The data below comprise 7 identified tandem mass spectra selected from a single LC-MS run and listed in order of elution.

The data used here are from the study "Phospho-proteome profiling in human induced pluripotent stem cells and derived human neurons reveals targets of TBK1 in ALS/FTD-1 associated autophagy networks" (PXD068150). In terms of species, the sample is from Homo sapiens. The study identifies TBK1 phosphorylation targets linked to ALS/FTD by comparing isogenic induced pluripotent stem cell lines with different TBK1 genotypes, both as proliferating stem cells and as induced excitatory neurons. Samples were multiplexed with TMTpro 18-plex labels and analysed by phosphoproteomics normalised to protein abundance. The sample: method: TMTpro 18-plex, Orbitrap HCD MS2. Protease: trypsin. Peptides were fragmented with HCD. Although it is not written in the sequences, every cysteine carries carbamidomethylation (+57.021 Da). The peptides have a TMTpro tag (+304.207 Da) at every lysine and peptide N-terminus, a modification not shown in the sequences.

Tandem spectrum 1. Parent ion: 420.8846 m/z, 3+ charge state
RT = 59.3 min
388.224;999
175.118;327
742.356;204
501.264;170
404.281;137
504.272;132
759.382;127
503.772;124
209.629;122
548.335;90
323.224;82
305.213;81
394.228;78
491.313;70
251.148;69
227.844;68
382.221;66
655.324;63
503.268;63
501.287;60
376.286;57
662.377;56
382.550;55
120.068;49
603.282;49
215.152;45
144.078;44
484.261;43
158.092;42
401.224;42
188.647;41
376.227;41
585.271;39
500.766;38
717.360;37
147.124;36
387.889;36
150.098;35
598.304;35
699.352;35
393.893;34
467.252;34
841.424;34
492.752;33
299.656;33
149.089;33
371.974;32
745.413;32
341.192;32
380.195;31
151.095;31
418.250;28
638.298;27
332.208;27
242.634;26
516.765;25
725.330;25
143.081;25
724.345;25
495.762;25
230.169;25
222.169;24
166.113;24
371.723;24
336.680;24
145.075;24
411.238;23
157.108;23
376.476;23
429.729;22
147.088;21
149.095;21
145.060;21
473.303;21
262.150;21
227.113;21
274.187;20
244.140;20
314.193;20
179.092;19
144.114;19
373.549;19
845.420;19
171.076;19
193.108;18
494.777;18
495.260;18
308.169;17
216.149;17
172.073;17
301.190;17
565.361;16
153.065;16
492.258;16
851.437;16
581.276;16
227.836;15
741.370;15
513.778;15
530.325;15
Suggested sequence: VSGNT[+79.9663]SRR [very likely]
Elemental formula: C41[13C]7H87N16[15N]2O19P | Bonds covered: 7 of 7 | Taxon: Homo sapiens | Residues whose order the peaks leave open: none
Peak identities:
m/z 145.060: int(SG)
m/z 157.108: y_1-18
m/z 158.092: y_1-17
m/z 166.113: y_2^2
m/z 172.073: int(GN)
m/z 175.118: y_1
m/z 209.629: y_3^2
m/z 244.140: int(SR)
m/z 251.148: y_4-98^2
m/z 305.213: tag ion
m/z 308.169: y_5-98^2
m/z 314.193: y_2-17
m/z 336.680: y_6-98^2
m/z 376.286: a_1
m/z 380.195: y_7-98^2
m/z 388.224: precursor-98^3
m/z 401.224: y_3-17
m/z 404.281: b_1
m/z 418.250: y_3
m/z 473.303: b_2-18
m/z 491.313: b_2
m/z 494.777: b_7-98^2
m/z 501.287: y_4-98
m/z 530.325: b_3-18
m/z 548.335: b_3
m/z 662.377: b_4
m/z 745.413: b_5-98
m/z 759.382: y_7-98

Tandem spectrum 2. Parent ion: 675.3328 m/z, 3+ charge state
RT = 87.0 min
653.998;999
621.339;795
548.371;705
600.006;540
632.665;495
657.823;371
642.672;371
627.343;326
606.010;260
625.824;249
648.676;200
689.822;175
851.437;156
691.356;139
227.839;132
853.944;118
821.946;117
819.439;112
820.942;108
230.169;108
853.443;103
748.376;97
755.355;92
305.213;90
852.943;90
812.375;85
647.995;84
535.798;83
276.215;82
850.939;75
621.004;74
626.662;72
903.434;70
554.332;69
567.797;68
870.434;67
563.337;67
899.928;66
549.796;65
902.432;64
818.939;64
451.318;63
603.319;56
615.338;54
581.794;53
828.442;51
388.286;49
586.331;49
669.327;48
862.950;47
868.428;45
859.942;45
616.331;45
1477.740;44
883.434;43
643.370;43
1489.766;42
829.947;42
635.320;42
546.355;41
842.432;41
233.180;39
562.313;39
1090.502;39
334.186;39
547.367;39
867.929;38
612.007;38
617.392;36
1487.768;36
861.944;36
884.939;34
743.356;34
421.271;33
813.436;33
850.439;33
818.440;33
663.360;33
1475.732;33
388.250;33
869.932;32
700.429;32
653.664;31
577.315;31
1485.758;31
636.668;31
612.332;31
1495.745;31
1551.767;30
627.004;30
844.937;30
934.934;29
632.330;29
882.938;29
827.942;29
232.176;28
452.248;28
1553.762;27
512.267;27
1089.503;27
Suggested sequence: M[+15.9949]SSEGPPRM[+15.9949]S[+79.9663]PK [near certain]
Elemental formula: C69[13C]14H141N18[15N]4O29PS2 | Bonds covered: 7 of 11 | Taxon: Homo sapiens | Residues whose order the peaks leave open: S3-E4, P6-R8, M9-S10
Peak identities:
m/z 305.213: tag ion
m/z 451.318: y_1
m/z 452.248: b_1
m/z 548.371: y_2
m/z 562.313: b_3-64
m/z 581.794: b_8^2
m/z 586.331: y_8-98^2
m/z 603.319: y_8-64^2
m/z 617.392: y_3-98
m/z 635.320: y_8^2
m/z 642.672: precursor-98^3
m/z 653.998: precursor-64^3
m/z 669.327: precursor-18^3
m/z 689.822: b_10-98^2
m/z 691.356: b_4-64
m/z 743.356: y_10^2
m/z 748.376: b_5-64
m/z 755.355: b_4
m/z 812.375: b_5

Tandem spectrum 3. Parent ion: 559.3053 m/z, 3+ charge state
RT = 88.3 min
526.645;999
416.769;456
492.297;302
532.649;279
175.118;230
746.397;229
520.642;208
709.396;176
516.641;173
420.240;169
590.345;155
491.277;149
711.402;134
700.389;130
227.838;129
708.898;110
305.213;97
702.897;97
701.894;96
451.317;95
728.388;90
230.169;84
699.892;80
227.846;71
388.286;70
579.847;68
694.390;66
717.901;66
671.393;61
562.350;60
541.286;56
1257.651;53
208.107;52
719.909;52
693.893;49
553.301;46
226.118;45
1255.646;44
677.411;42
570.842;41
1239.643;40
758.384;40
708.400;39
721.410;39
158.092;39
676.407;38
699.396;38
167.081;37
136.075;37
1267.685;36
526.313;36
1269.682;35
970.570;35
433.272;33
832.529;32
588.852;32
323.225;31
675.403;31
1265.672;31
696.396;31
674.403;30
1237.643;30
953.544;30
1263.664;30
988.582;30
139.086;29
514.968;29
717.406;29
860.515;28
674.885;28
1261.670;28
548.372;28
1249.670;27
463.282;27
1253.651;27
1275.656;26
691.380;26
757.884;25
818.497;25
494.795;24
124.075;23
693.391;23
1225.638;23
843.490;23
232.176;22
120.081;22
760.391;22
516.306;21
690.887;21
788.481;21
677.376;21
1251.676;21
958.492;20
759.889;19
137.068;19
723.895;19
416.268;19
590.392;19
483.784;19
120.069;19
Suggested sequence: DAVSS[+79.9663]PQKR [near certain]
Elemental formula: C56[13C]14H121N16[15N]4O24P | Bonds covered: 6 of 8 | Taxon: Homo sapiens | Residues whose order the peaks leave open: P6-K8
Peak identities:
m/z 158.092: y_1-17
m/z 175.118: y_1
m/z 305.213: tag ion
m/z 416.769: y_4^2
m/z 420.240: b_1
m/z 463.282: a_2
m/z 491.277: b_2
m/z 494.795: y_6-98^2
m/z 526.645: precursor-98^3
m/z 553.301: precursor-18^3
m/z 562.350: a_3
m/z 579.847: y_8-98^2
m/z 590.345: b_3
m/z 590.392: y_2-17
m/z 677.376: b_4
m/z 746.397: b_5-98
m/z 832.529: y_4
m/z 988.582: y_6-98
m/z 1239.643: y_8-17

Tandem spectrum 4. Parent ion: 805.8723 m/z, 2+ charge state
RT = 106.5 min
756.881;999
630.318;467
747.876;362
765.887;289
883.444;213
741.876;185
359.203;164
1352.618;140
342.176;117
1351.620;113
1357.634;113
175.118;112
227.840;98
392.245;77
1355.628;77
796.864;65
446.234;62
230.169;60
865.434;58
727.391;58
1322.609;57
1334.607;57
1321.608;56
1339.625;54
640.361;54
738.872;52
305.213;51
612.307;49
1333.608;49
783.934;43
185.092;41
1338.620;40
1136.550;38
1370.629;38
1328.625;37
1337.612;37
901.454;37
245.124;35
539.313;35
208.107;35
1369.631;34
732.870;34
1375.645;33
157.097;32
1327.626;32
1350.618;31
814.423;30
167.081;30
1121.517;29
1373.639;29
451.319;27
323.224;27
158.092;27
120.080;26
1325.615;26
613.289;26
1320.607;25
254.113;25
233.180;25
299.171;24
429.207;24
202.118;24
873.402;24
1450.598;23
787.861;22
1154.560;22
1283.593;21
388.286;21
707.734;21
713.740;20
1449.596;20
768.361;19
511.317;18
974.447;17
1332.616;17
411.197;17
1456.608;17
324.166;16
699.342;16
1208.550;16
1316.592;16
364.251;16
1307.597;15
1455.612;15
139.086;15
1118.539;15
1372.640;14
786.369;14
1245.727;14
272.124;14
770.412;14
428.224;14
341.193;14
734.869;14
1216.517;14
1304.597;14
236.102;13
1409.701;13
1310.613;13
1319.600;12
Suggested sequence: SFTSSS[+79.9663]PSSPSR [near certain]
Elemental formula: C58[13C]7H105N16[15N]2O27P | Bonds covered: 9 of 11 | Taxon: Homo sapiens | Residues whose order the peaks leave open: P7-S8, P10-S11
Peak identities:
m/z 120.080: Imm-F
m/z 157.097: int(PS-28)
m/z 158.092: y_1-17
m/z 167.081: int(PS-18)
m/z 175.118: y_1
m/z 185.092: int(PS)
m/z 245.124: y_2-17
m/z 254.113: int(PSS-18)
m/z 272.124: int(PSS)
m/z 305.213: tag ion
m/z 341.193: y_3-18
m/z 342.176: y_3-17
m/z 359.203: y_3
m/z 364.251: a_1
m/z 392.245: b_1
m/z 428.224: y_4-18
m/z 429.207: y_4-17
m/z 446.234: y_4
m/z 511.317: a_2
m/z 539.313: b_2
m/z 612.307: y_6-18
m/z 613.289: y_6-17
m/z 630.318: y_6
m/z 640.361: b_3
m/z 699.342: y_7-98
m/z 727.391: b_4
m/z 756.881: precursor-98^2
m/z 786.369: y_8-98
m/z 796.864: precursor-18^2
m/z 814.423: b_5
m/z 873.402: y_9-98
m/z 883.444: b_6-98
m/z 974.447: y_10-98
m/z 1121.517: y_11-98
m/z 1154.560: b_9-98

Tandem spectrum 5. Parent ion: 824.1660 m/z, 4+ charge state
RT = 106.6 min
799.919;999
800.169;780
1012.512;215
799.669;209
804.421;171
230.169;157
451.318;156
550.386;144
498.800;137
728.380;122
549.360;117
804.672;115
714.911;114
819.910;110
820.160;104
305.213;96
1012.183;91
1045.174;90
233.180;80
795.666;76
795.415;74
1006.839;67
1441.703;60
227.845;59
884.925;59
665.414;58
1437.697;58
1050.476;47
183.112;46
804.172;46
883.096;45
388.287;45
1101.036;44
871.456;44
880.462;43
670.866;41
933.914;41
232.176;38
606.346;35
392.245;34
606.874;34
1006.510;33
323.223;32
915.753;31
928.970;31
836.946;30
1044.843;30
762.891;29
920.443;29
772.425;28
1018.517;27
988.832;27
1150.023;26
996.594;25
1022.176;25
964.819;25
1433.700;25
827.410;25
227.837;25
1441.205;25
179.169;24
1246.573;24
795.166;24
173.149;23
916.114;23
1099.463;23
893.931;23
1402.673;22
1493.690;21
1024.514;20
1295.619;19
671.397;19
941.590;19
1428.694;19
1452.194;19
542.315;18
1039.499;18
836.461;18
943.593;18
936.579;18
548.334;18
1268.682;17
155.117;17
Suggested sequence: SGKNSQEDS[+79.9663]EDSEDKDVK [very likely]
Elemental formula: C109[13C]28H226N27[15N]8O54P | Bonds covered: 12 of 17 | Taxon: Homo sapiens | Residues whose order the peaks leave open: G2-N4, S5-D8
Peak identities:
m/z 305.213: tag ion
m/z 392.245: b_1
m/z 451.318: y_1
m/z 549.360: y_4^2
m/z 550.386: y_2
m/z 606.874: y_5^2
m/z 665.414: y_3
m/z 671.397: y_6^2
m/z 714.911: y_7^2
m/z 772.425: y_8^2
m/z 799.669: precursor-98^4
m/z 819.910: precursor-17^4
m/z 820.160: precursor-17^4 isotope
m/z 836.946: y_9^2
m/z 871.456: y_10-98^2
m/z 920.443: y_10^2
m/z 928.970: y_11-98^2
m/z 1101.036: y_14-98^2
m/z 1150.023: y_14^2

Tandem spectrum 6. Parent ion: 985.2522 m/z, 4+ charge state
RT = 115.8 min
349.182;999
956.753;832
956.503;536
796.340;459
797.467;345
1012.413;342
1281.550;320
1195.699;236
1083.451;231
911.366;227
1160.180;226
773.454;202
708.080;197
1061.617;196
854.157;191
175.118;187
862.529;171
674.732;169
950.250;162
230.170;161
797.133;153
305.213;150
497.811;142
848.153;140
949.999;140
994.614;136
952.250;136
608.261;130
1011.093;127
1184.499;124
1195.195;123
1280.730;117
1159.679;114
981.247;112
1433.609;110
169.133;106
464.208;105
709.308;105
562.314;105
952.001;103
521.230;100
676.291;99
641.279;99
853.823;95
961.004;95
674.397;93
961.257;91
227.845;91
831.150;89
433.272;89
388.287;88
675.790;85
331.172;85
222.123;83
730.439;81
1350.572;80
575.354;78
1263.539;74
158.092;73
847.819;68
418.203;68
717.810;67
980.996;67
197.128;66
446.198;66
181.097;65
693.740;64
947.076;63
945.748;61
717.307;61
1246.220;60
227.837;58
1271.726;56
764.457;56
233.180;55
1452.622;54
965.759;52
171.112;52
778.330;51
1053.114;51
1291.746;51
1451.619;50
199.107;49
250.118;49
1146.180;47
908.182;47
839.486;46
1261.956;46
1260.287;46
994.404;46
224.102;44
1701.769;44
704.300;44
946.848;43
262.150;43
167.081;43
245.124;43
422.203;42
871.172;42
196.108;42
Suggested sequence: QEKPAEKPAETPVATS[+79.9663]PTATDSTSGDSSR [near certain]
Elemental formula: C144[13C]21H273N38[15N]6O63P | Bonds covered: 22 of 28 | Taxon: Homo sapiens | Residues whose order the peaks leave open: P4-E6, P8-E10, P12-V13, T15-S16
Peak identities:
m/z 158.092: y_1-17
m/z 169.133: int(PV-28)
m/z 171.112: int(VA)
m/z 175.118: y_1
m/z 181.097: int(TP-18)
m/z 197.128: int(PV)
m/z 199.107: int(TP)
m/z 245.124: y_2-17
m/z 262.150: y_2
m/z 305.213: tag ion
m/z 331.172: y_3-18
m/z 349.182: y_3
m/z 433.272: b_1
m/z 446.198: y_4-18
m/z 464.208: y_4
m/z 497.811: b_3^2
m/z 521.230: y_5
m/z 562.314: b_2
m/z 575.354: b_7^3
m/z 608.261: y_6
m/z 641.279: y_13^2
m/z 674.397: b_10^3
m/z 674.732: b_10^3 isotope
m/z 675.790: y_14-98^2
m/z 676.291: y_14-98^2 isotope
m/z 708.080: b_11^3
m/z 709.308: y_7
m/z 730.439: int(EKPA)
m/z 773.454: b_13^3
m/z 778.330: y_8-18
m/z 796.340: y_8
m/z 797.133: b_14^3
m/z 797.467: b_14^3 isotope
m/z 862.529: b_7^2
m/z 911.366: y_9
m/z 980.996: precursor-17^4
m/z 981.247: precursor-17^4 isotope
m/z 994.404: y_10-18
m/z 994.614: b_3
m/z 1011.093: b_10^2
m/z 1012.413: y_10
m/z 1061.617: b_11^2
m/z 1083.451: y_11
m/z 1159.679: b_13^2
m/z 1160.180: b_13^2 isotope
m/z 1184.499: y_12
m/z 1195.195: b_14^2
m/z 1195.699: b_14^2 isotope
m/z 1263.539: y_13-18
m/z 1281.550: y_13
m/z 1291.746: b_6
m/z 1350.572: y_14-98
m/z 1451.619: y_15-98
m/z 1452.622: y_15-98 isotope

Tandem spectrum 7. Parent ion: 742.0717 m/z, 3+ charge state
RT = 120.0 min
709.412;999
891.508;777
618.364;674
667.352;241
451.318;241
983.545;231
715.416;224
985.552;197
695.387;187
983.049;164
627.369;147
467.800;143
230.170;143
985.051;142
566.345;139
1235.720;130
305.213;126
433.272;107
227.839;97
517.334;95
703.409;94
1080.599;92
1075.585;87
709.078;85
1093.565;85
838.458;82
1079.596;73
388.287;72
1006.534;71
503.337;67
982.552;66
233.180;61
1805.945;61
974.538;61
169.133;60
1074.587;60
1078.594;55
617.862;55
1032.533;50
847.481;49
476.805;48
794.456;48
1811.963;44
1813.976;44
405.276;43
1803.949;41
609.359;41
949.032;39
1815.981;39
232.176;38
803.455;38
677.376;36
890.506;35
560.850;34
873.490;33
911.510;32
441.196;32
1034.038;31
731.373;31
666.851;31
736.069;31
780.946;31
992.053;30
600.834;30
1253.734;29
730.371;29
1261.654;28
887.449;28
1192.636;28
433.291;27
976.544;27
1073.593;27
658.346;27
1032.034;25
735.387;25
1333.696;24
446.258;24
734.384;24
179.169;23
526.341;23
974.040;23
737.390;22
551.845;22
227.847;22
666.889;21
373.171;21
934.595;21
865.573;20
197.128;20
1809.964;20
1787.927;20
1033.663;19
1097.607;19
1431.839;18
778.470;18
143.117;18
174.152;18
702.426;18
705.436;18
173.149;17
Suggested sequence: QKS[+79.9663]VSDPVEDK [near certain]
Elemental formula: C75[13C]21H162N17[15N]6O33P | Bonds covered: 10 of 10 | Taxon: Homo sapiens | Residues whose order the peaks leave open: none
Peak identities:
m/z 169.133: int(PV-28)
m/z 197.128: int(PV)
m/z 305.213: tag ion
m/z 405.276: a_1
m/z 433.272: b_1
m/z 433.291: b_2^2
m/z 441.196: int(DPVE)
m/z 446.258: y_5^2
m/z 451.318: y_1
m/z 467.800: b_3-98^2
m/z 517.334: b_4-98^2
m/z 560.850: b_5-98^2
m/z 566.345: y_2
m/z 600.834: b_5-18^2
m/z 618.364: b_6-98^2
m/z 658.346: b_6-18^2
m/z 666.889: b_7-98^2
m/z 667.352: b_6^2
m/z 677.376: y_3-18
m/z 695.387: y_3
m/z 709.412: precursor-98^3
m/z 736.069: precursor-18^3
m/z 780.946: b_9-98^2
m/z 794.456: y_4
m/z 838.458: b_10-98^2
m/z 847.481: y_10-98^2
m/z 865.573: b_2
m/z 873.490: y_5-18
m/z 887.449: b_10^2
m/z 891.508: y_5
m/z 934.595: b_3-98
m/z 1006.534: y_6
m/z 1033.663: b_4-98
m/z 1093.565: y_7
m/z 1192.636: y_8
m/z 1235.720: b_6-98
m/z 1261.654: y_9-98
m/z 1333.696: b_6
m/z 1431.839: b_8-98